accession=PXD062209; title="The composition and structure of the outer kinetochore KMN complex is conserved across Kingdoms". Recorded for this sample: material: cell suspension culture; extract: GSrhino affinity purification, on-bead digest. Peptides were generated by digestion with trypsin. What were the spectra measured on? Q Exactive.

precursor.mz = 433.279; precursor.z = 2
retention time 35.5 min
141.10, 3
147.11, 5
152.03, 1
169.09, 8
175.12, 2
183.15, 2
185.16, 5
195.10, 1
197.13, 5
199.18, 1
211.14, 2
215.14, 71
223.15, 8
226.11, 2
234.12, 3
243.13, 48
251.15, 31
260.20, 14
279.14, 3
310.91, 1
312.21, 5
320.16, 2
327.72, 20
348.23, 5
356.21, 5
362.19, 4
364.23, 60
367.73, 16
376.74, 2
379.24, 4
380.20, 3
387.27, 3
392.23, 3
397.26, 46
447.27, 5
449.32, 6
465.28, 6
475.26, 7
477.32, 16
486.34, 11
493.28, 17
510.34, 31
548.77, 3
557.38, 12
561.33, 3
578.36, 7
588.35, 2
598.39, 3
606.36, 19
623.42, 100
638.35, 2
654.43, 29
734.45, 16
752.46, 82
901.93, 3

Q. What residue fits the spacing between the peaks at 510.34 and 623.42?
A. Measured gap 113.08 versus residue mass 113.08: a match to leucine or isoleucine (L/I).

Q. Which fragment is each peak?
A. 623.42 -> y5 | 752.46 -> y6 | 215.14 -> a2 | 364.23 -> internal-LLH | 243.13 -> b2 | 397.26 -> y3 | 251.15 -> internal-LH | 510.34 -> y4 | 606.36 -> b5 | 493.28 -> internal-ELLH | 367.73 -> y6-H2O++ | 477.32 -> internal-LLHL | 734.45 -> y6-H2O | 260.20 -> y2 | 223.15 -> internal-LH-CO | 578.36 -> a5 | 356.21 -> b3 | 312.21 -> y5++ | 147.11 -> y1 | 379.24 -> y3-H2O | 588.35 -> b5-H2O

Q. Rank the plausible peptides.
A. LELLHLK
Conf.: 0.99
Looks chimeric with: VLPAVIVR (2+, m/z 433.79): 175.12 -> y1 | 387.27 -> y3 | 486.34 -> y4 | 557.38 -> y5 | 654.43 -> y6